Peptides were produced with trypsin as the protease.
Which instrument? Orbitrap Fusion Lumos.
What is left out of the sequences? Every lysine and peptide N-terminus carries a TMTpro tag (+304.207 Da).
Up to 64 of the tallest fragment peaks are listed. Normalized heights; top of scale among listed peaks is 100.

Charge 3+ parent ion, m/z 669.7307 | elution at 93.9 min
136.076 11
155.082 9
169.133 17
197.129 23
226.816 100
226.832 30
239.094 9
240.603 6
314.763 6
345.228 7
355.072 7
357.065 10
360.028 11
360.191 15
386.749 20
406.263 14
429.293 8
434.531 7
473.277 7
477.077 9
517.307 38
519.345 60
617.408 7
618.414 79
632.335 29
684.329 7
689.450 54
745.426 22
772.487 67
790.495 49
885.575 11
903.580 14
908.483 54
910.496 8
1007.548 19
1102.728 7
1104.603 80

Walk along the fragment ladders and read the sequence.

The neutral mass is 2006.170 Da for the 3+ precursor at m/z 669.7307.

With water plus a proton (19.018) as the starting point, the y ladder from the C-terminus reads:
y ion 517.307: +498.289 = a stretch of undetermined residues
y ion 632.335: +115.028 = possibly D
y ion 745.426: +113.091 = L/I
y ion 908.483: +163.057 = Y
y ion 1007.548: +99.065 = V
y ion 1104.603: +97.055 = P
Spacing between the final y ion and MH+: 902.57 = a stretch of undetermined residues

b series, reading in from the N-terminus, initial value a proton (1.007):
b1 406.263: +405.256 = T with the terminal +304.21
b2 519.345: +113.082 = L/I
b3 618.414: +99.069 = V
b4 689.450: +71.036 = A
b5 790.495: +101.045 = T
b6 903.580: +113.085 = L/I

Reading, N- to C-terminus: TLVATLPVYL(115.028 Da)(498.289 Da) (unresolved stretches are given as masses). Any L could be I.

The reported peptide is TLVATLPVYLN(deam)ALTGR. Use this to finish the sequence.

The gap of 115.028 is N(deam), calculated 115.027.
The gap of 498.289 is ALTGR, calculated 498.291.
Whole peptide: calculated 2006.174 Da, measured 2006.170.

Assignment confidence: 0.99
Peak annotations:
| m/z | ion |
|---|---|
| 136.076 | imm Y |
| 169.133 | internal PV-CO |
| 197.129 | internal PV |
| 360.191 | internal PVY |
| 406.263 | b1 |
| 473.277 | internal LPVY |
| 517.307 | y5 |
| 519.345 | b2 |
| 618.414 | b3 |
| 632.335 | y6 |
| 689.450 | b4 |
| 745.426 | y7 |
| 772.487 | b5-H2O |
| 790.495 | b5 |
| 885.575 | b6-H2O |
| 903.580 | b6 |
| 908.483 | y8 |
| 1007.548 | y9 |
| 1104.603 | y10 |